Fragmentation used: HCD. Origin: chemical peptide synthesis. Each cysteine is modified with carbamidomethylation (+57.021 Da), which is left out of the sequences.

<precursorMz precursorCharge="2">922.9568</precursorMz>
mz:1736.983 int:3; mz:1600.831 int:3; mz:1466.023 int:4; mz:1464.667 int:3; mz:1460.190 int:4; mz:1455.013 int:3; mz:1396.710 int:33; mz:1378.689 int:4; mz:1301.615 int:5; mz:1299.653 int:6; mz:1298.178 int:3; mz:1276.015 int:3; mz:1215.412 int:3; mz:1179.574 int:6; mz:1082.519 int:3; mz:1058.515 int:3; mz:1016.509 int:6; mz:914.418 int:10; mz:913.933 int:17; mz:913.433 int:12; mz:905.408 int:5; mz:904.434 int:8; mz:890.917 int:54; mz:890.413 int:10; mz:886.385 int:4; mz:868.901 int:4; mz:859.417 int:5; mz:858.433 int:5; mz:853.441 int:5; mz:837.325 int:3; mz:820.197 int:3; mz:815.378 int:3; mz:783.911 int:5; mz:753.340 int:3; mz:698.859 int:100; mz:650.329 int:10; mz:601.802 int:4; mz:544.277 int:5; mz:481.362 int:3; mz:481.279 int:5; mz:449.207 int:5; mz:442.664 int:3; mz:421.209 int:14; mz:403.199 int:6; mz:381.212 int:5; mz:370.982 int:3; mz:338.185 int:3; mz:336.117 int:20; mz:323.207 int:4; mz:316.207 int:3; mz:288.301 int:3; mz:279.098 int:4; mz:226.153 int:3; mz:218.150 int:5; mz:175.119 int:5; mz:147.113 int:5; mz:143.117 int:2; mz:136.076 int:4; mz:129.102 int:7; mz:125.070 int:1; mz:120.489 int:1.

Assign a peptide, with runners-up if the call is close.
YDGIPPKTQDSVYYAK (very strong)

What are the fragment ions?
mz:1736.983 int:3 none; mz:1600.831 int:3 none; mz:1466.023 int:4 none; mz:1464.667 int:3 none; mz:1460.190 int:4 none; mz:1455.013 int:3 none; mz:1396.710 int:33 y12; mz:1378.689 int:4 y12-H2O; mz:1301.615 int:5 b12; mz:1299.653 int:6 y11; mz:1298.178 int:3 none; mz:1276.015 int:3 none; mz:1215.412 int:3 none; mz:1179.574 int:6 none; mz:1082.519 int:3 none; mz:1058.515 int:3 none; mz:1016.509 int:6 none; mz:914.418 int:10 none; mz:913.933 int:17 none; mz:913.433 int:12 none; mz:905.408 int:5 none; mz:904.434 int:8 none; mz:890.917 int:54 none; mz:890.413 int:10 none; mz:886.385 int:4 none; mz:868.901 int:4 none; mz:859.417 int:5 none; mz:858.433 int:5 none; mz:853.441 int:5 none; mz:837.325 int:3 none; mz:820.197 int:3 none; mz:815.378 int:3 none; mz:783.911 int:5 y14^2; mz:753.340 int:3 none; mz:698.859 int:100 y12^2; mz:650.329 int:10 y11^2; mz:601.802 int:4 y10^2; mz:544.277 int:5 y4; mz:481.362 int:3 none; mz:481.279 int:5 none; mz:449.207 int:5 b4; mz:442.664 int:3 none; mz:421.209 int:14 a4; mz:403.199 int:6 none; mz:381.212 int:5 y3; mz:370.982 int:3 none; mz:338.185 int:3 none; mz:336.117 int:20 b3; mz:323.207 int:4 int. PPK; mz:316.207 int:3 none; mz:288.301 int:3 none; mz:279.098 int:4 b2; mz:226.153 int:3 int. PK; mz:218.150 int:5 y2; mz:175.119 int:5 none; mz:147.113 int:5 y1; mz:143.117 int:2 none; mz:136.076 int:4 imm Y; mz:129.102 int:7 y1-H2O; mz:125.070 int:1 none; mz:120.489 int:1 none.

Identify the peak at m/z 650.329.
m/z 650.329 is assigned as y11^2, that is, the last 11 residues (PKTQDSVYYAK), charge 2+.

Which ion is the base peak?
m/z 698.859 is identified as y12^2, representing the last 12 residues (PPKTQDSVYYAK), charge 2+.

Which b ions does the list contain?
b2, b3, b4 and b12.